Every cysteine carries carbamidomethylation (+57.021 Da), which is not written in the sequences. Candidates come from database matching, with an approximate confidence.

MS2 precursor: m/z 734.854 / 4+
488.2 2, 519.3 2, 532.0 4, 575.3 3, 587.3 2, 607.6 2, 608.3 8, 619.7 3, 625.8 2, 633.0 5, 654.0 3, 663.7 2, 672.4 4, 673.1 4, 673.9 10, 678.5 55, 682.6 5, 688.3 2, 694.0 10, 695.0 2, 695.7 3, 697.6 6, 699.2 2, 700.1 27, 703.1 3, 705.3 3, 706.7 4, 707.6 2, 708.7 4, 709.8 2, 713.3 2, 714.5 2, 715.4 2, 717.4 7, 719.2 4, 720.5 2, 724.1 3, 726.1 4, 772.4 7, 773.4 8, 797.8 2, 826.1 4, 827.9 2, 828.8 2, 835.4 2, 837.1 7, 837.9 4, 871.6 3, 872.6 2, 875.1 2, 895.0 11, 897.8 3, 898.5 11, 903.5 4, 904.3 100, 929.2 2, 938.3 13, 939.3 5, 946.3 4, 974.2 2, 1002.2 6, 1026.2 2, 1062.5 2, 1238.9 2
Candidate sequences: {"LNPHKDNDGASDEAEEGGSQGKLVEALR": 0.99}
Mods: none
Calculated mass: 2935.3908 Da
Share of listed intensity explained: 16%
Protein's organism: Mus musculus
Precursor neutral mass: 2935.387 Da
Residues whose order the peaks leave open: L1-D6, N7-D8, G9-A10, S11-D12, A14-K22, L23-V24, E25-R28
Fragment matches:
488.2	y4
700.1	y6
772.4	y15^2+
837.1	y16^2+
938.3	y18^2+
1002.2	y20^2+
705.3	b6

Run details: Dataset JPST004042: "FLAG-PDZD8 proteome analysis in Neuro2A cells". Source species: Mus musculus. Proteins were digested with trypsin. Instrument of acquisition: LTQ Orbitrap. Fragment masses are of low resolution, good to about 0.5 m/z.